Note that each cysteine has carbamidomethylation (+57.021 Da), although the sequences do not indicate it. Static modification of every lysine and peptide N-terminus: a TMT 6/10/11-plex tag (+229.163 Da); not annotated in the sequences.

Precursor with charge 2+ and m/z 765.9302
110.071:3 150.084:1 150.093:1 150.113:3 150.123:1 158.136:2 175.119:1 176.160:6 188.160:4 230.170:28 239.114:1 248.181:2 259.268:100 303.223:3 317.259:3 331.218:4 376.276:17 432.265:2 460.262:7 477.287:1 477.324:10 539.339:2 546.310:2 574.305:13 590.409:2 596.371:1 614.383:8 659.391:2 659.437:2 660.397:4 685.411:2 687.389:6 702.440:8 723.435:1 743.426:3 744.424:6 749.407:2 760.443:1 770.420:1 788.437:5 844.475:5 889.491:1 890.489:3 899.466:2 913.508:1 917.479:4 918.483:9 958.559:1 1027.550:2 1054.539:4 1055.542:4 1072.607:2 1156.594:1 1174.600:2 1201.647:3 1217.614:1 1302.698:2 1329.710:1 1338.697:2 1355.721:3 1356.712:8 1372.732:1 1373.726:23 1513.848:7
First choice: TENITEHTK (99%)
Chemical formula: C60[13C]8H113N15[15N]2O22
Monoisotopic mass: 1529.8455 Da
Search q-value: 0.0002
Protein match: Bifunctional protein FolD (folD, P54382)
Location: 192-200
Species: Bacillus subtilis
Residues the ladder does not order: none
Peaks accounted for: {"imm. H": 110.071, "tag ion": 230.170, "a1": 303.223, "b1": 331.218, "y1": 376.276, "a2": 432.265, "b2": 460.262, "y2": 477.324, "a3": 546.310, "b3": 574.305, "y3-H2O": 596.371, "y3": 614.383, "a4": 659.391, "b4": 687.389, "y4": 743.426, "a5": 760.443, "b5-H2O": 770.420, "b5": 788.437, "y5": 844.475, "a6": 889.491, "b6-H2O": 899.466, "b6": 917.479, "b7": 1054.539, "b7 iso1": 1055.542}

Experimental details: The sample was obtained from Bacillus subtilis PY79. Digested with trypsin. Spectra were acquired on Orbitrap Fusion.